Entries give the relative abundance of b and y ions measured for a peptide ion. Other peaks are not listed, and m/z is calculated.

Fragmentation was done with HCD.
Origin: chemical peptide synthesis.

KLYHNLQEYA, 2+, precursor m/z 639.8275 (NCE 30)
513.772 <100> "b8^2+"
253.118 <67> "y2"
1026.537 <48> "b8"
449.251 <47> "b7^2+"
595.304 <24> "b9^2+"
769.436 <23> "b6"
897.494 <21> "b7"
542.309 <20> "b4"
385.221 <12> "b6^2+"
328.679 <8> "b5^2+"
405.250 <8> "b3"
874.405 <5> "y7"
242.186 <4> "b2"
382.161 <4> "y3"
510.219 <3> "y4"
1037.469 <3> "y8"
623.304 <2> "y5"
1150.553 <2> "y9"
1189.600 <1> "b9"

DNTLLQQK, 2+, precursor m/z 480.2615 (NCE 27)
516.314 <100> "y4"
629.398 <58> "y5"
730.446 <52> "y6"
230.077 <49> "b2"
331.125 <28> "b3"
403.230 <22> "y3"
275.171 <19> "y2"
147.113 <13> "y1"
444.209 <7> "b4"
315.203 <4> "y5^2+"
365.727 <2> "y6^2+"
557.293 <2> "b5"

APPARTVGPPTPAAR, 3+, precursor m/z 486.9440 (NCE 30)
645.867 <100> "y13^2+"
169.097 <7> "b2"
612.346 <6> "y6"
414.246 <4> "y4"
597.341 <3> "y12^2+"
694.394 <3> "y14^2+"
750.426 <3> "b8"
175.119 <2> "y1"
355.203 <2> "y7^2+"
766.421 <1> "y8"

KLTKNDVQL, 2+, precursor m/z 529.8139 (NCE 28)
799.467 <100> "b7"
464.267 <86> "b8^2+"
817.441 <69> "y7"
260.160 <50> "y2"
930.525 <42> "y8"
700.399 <30> "b6"
400.237 <26> "b7^2+"
242.186 <20> "b2"
927.526 <20> "b8"
343.234 <19> "b3"
132.102 <15> "y1"
350.703 <12> "b6^2+"
471.329 <10> "b4"
716.394 <9> "y6"
359.229 <7> "y3"
585.372 <3> "b5"
588.299 <3> "y5"

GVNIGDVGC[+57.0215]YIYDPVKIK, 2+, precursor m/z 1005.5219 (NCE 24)
584.413 <100> "y5"
1355.703 <69> "y11"
927.477 <53> "y16^2+"
271.140 <50> "b3"
1626.820 <42> "y14"
870.455 <31> "y15^2+"
1426.631 <31> "b13"
1454.771 <27> "y12"
655.341 <26> "b7"
813.913 <22> "y14^2+"
384.224 <21> "b4"
556.273 <21> "b6"
699.440 <20> "y6"
862.503 <20> "y7"
388.292 <14> "y3"
1138.651 <13> "y9"
1569.798 <13> "y13"
1298.681 <12> "y10"
260.197 <11> "y2"
975.587 <10> "y8"
727.889 <9> "y12^2+"
1311.604 <9> "b12"
1148.541 <8> "b11"
441.246 <7> "b5"
932.469 <7> "b17^2+"
712.362 <6> "b8"
872.393 <6> "b9"
1622.752 <6> "b15"
147.113 <5> "y1"
157.097 <5> "b2"
1035.456 <5> "b10"
785.403 <3> "y13^2+"
977.011 <3> "y17^2+"
1739.904 <3> "y15"
1863.931 <3> "b17"

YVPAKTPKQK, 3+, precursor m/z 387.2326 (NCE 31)
449.279 <100> "y8^2+"
500.319 <24> "y4"
601.367 <20> "y5"
729.462 <19> "y6"
800.499 <17> "y7"
263.139 <15> "b2"
400.753 <14> "y7^2+"
147.113 <8> "y1"
365.235 <7> "y6^2+"
275.171 <6> "y2"
403.266 <3> "y3"
301.187 <2> "y5^2+"
498.814 <2> "y9^2+"
250.663 <1> "y4^2+"

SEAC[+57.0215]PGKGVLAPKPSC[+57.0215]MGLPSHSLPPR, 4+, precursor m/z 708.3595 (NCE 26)
768.377 <100> "y14^2+"
795.096 <100> "y23^3+"
445.746 <89> "y8^2+"
709.013 <78> "b21^3+"
890.484 <78> "y8"
217.082 <56> "b2"
369.224 <56> "y3"
569.341 <56> "y5"
587.636 <44> "y16^3+"
1070.530 <44> "b11"
288.119 <33> "b3"
848.440 <33> "y24^3+"
872.119 <33> "y25^3+"
880.950 <33> "y16^2+"
970.973 <33> "b19^2+"
353.703 <22> "y6^2+"
448.150 <22> "b4"
482.309 <22> "y4"
783.710 <22> "b23^3+"
886.409 <22> "b9"
914.431 <22> "b18^2+"
999.493 <22> "b10"
175.119 <11> "y1"
512.587 <11> "y14^3+"
706.399 <11> "y6"
793.432 <11> "y7"
821.404 <11> "b24^3+"

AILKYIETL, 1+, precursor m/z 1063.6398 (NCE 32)
589.371 <100> "b5"
702.455 <37> "b6"
185.128 <35> "b2"
298.213 <31> "b3"
426.307 <25> "b4"
766.435 <21> "y6"
831.497 <21> "b7"
932.545 <8> "b8"
879.519 <7> "y7"
233.150 <3> "y2"
132.102 <2> "y1"
362.192 <2> "y3"

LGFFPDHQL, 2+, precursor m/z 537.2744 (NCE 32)
609.299 <100> "y5"
756.367 <38> "y6"
318.181 <30> "b3"
960.457 <30> "y8"
397.219 <27> "y3"
132.102 <18> "y1"
171.113 <16> "b2"
305.153 <10> "y5^2+"
903.436 <7> "y7"
512.246 <6> "y4"
260.160 <4> "y2"
378.687 <3> "y6^2+"

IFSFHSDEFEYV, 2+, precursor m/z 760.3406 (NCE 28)
1239.532 <100> "b10"
281.150 <85> "y2"
1110.489 <25> "b9"
963.421 <23> "b8"
118.086 <13> "y1"
620.269 <12> "b10^2+"
261.160 <9> "b2"
1402.595 <8> "b11"
632.319 <7> "b5"
834.378 <6> "b7"
1259.521 <5> "y10"
555.748 <4> "b9^2+"
719.351 <4> "b6"
410.192 <2> "y3"
482.214 <2> "b8^2+"
701.801 <2> "b11^2+"
1025.421 <2> "y8"
1406.590 <2> "y11"
348.192 <1> "b3"